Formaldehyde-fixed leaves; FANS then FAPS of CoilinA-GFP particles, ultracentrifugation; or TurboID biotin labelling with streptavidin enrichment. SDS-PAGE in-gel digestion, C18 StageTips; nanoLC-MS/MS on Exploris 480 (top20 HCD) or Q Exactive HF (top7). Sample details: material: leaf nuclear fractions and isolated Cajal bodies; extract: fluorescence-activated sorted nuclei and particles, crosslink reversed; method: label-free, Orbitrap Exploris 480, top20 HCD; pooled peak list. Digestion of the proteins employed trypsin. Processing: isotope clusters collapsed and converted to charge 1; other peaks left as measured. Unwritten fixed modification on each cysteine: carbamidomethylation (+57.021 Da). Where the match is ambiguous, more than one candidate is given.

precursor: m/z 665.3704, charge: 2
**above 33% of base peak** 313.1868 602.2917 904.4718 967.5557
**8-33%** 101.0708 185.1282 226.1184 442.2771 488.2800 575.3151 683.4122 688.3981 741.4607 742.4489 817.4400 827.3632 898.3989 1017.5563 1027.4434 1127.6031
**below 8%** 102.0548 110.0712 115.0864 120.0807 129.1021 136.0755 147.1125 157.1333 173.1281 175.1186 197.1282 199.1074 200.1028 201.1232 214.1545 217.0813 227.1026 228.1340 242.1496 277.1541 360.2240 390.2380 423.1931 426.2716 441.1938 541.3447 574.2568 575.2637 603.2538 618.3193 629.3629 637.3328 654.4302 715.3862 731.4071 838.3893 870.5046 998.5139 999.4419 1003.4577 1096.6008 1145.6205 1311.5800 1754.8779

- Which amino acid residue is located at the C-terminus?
  Lysine [K].

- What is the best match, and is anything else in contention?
  LAQISELSGANVK
Confidence: 0.99
Other contenders: none found

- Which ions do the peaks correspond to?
  904.4718 y9, 313.1868 b3, 1017.5563 y10, 1127.6031 y11-H2O, 101.0708 imm(Q), 575.3151 y6, 688.3981 y7, 817.4400 y8, 488.2800 y5, 185.1282 b2, 157.1333 a2, 147.1125 y1, 1145.6205 y11, 129.1021 y1-H2O, 102.0548 imm(E), 426.2716 b4, 360.2240 y3

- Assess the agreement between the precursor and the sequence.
  The m/z should be 665.3723 in theory, so the error is -2.8 ppm.

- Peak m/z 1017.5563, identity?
  m/z 1017.5563 is assigned as y10, that is, the last 10 residues (ISELSGANVK), charge 1+.